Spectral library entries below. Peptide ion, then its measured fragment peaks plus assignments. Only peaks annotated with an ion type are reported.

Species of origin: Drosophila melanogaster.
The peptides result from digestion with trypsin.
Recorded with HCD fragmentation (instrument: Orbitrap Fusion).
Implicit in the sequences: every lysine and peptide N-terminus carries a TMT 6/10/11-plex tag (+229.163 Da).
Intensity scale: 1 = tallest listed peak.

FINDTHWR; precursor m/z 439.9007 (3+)
120.081 0.13 = F immonium
158.092 0.06 = y1-NH3
159.092 0.11 = W immonium
175.119 0.43 = y1
211.119 0.02 = internal-TH-CO
221.103 0.03 = internal-TH-H2O
230.170 0.58 = cleaved tag
239.114 0.11 = internal-TH
249.632 0.44 = y3++
291.150 0.02 = y4-H2O++
296.150 0.08 = internal-HW-CO
300.155 0.08 = y4++
324.145 0.09 = internal-HW
344.171 0.17 = y2-NH3
349.243 0.35 = a1
354.140 0.03 = internal-DTH
361.198 0.91 = y2
377.238 1.00 = b1
425.193 0.02 = internal-THW
462.327 0.14 = a2
481.230 0.09 = y3-NH3
490.322 0.47 = b2
498.257 0.45 = y3
576.370 0.05 = a3
581.294 0.03 = y4-H2O
599.305 0.21 = y4
604.365 0.28 = b3
696.321 0.03 = y5-H2O
702.365 0.06 = b4-NH3
714.331 0.09 = y5
719.392 0.47 = b4
792.445 0.03 = a5
802.430 0.03 = b5-H2O
811.346 0.03 = y6-NH3
820.440 0.03 = b5
828.374 0.08 = y6
941.458 0.03 = y7
Confidence: very strong, 99%

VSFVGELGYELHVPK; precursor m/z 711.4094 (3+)
120.081 0.02 = F immonium
136.076 0.15 = Y immonium
187.071 0.02 = internal-GE
193.097 0.03 = internal-GY-CO
209.139 0.07 = internal-HV-CO
221.092 0.02 = internal-GY
223.155 0.02 = internal-LH-CO
230.170 0.18 = cleaved tag
237.134 0.05 = internal-HV
251.150 0.04 = internal-LH
293.112 0.02 = internal-YE
301.243 0.03 = a1
329.238 0.04 = b1
350.134 0.02 = internal-GYE
350.218 0.02 = internal-LHV
355.230 0.02 = y4++
376.275 0.18 = y1
380.192 0.02 = internal-ELH
416.270 0.03 = b2
473.327 1.00 = y2
535.343 0.02 = a3
554.385 0.01 = y3-H2O
563.338 0.06 = b3
572.396 0.14 = y3
634.411 0.01 = a4
662.406 0.11 = b4
709.454 0.05 = y4
719.428 0.08 = b5
780.915 0.02 = b12++
820.475 0.03 = a6
822.538 0.02 = y5
848.470 0.25 = b6
961.554 0.10 = b7
1018.575 0.23 = b8
1153.644 0.02 = y8-H2O
1181.637 0.06 = b9
1282.685 0.02 = a10
1310.680 0.17 = b10
1395.768 0.01 = y10-H2O
1423.763 0.09 = b11
Confidence: very strong, 99%

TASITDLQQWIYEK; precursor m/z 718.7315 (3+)
136.076 0.04 = Y immonium
159.091 0.34 = W immonium
201.123 0.05 = internal-SI
217.081 0.06 = internal-TD
229.118 0.03 = internal-DL
230.170 0.22 = cleaved tag
242.149 0.05 = internal-LQ
257.124 0.05 = internal-QQ
272.175 0.07 = internal-WI-CO
287.149 0.04 = internal-QW-CO
300.170 0.02 = internal-WI
315.144 0.02 = internal-QW
331.217 0.05 = b1
376.275 0.34 = y1
402.254 0.07 = b2
471.275 0.04 = b3-H2O
487.307 0.04 = y2-H2O
489.286 0.23 = b3
505.317 0.33 = y2
574.375 0.04 = a4
584.359 0.04 = b4-H2O
602.370 0.23 = b4
668.380 0.85 = y3
685.406 0.03 = b5-H2O
703.417 0.13 = b5
781.464 0.34 = y4
800.433 0.04 = b6-H2O
818.444 1.00 = b6
903.533 0.03 = a7
931.528 0.24 = b7
967.543 0.13 = y5
1031.592 0.03 = a8
1059.586 0.18 = b8
1078.570 0.03 = y6-NH3
1095.600 0.04 = y6
1159.649 0.02 = a9
1160.653 0.02 = a9 M+1
1187.644 0.14 = b9
Confidence: very strong, 99%

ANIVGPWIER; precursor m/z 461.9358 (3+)
155.081 0.08 = internal-GP
158.092 0.02 = y1-NH3
159.092 0.10 = W immonium
175.119 0.17 = y1
215.139 0.01 = internal-IE-CO
230.170 0.06 = cleaved tag
243.134 0.02 = internal-IE
256.144 0.06 = internal-PW-CO
272.175 0.04 = internal-WI-CO
273.212 0.03 = a1
284.139 0.08 = internal-PW
287.135 0.03 = y2-NH3
300.170 0.01 = internal-WI
301.207 0.14 = b1
304.161 0.05 = y2
341.160 0.13 = internal-GPW
350.692 0.05 = y5++
387.255 0.12 = a2
397.223 0.02 = internal-PWI
400.219 0.03 = y3-NH3
415.250 1.00 = b2
417.245 0.16 = y3
454.245 0.02 = internal-GPWI
500.339 0.51 = a3
528.334 0.67 = b3
586.298 0.02 = y4-NH3
599.408 0.02 = a4
603.325 0.27 = y4
627.402 0.07 = b4
683.350 0.01 = y5-NH3
684.424 0.07 = b5
700.377 0.13 = y5
739.389 0.02 = y6-H2O
740.371 0.04 = y6-NH3
757.399 0.44 = y6
856.467 0.03 = y7
Confidence: very strong, 99%

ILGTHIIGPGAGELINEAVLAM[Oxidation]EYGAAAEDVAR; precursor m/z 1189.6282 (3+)
175.119 0.16 = y1
230.170 0.13 = cleaved tag
244.092 0.11 = internal-NE
283.139 0.11 = internal-GPGA
315.129 0.13 = internal-NEA
343.253 0.18 = b1
345.224 0.49 = y3
376.236 0.40 = b5++
412.181 0.16 = internal-PGAGE
432.778 0.24 = b6++
456.338 0.14 = b2
460.250 0.18 = y4
489.320 0.11 = b7++
513.358 0.13 = b3
517.830 0.13 = b8++
525.265 0.10 = internal-PGAGEL
589.293 0.08 = y5
594.868 0.13 = b10++
596.395 0.08 = b4-H2O
614.406 0.40 = b4
630.385 0.17 = b11++
658.896 0.11 = b12++
660.330 0.12 = y6
723.418 0.64 = b13++
723.470 0.22 = a5
731.367 0.16 = y7
733.454 0.11 = b5-H2O
751.465 1.00 = b5
779.960 0.42 = b14++
780.462 0.52 = b14++ M+1
802.404 0.09 = y8
836.502 0.16 = b15++
836.554 0.13 = a6
859.426 0.39 = y9
864.549 0.77 = b6
893.523 0.10 = b16++
894.024 0.13 = b16++ M+1
958.044 0.13 = b17++
958.547 0.18 = b17++ M+1
977.633 0.81 = b7
993.563 0.08 = b18++
994.064 0.14 = b18++ M+1
1022.488 0.39 = y10
1034.654 0.38 = b8
1151.529 0.22 = y11
1234.567 0.27 = y12-CH4SO
1305.604 0.40 = y13-CH4SO
1306.606 0.40 = y13-CH4SO M+1
1369.600 0.12 = y13
1418.688 0.28 = y14-CH4SO
1419.690 0.31 = y14-CH4SO M+1
1482.685 0.09 = y14
1517.754 0.11 = y15-CH4SO
1518.758 0.15 = y30-H2O++
1588.797 0.09 = y16-CH4SO
1589.797 0.12 = y16-CH4SO M+1
Confidence: very strong, 99%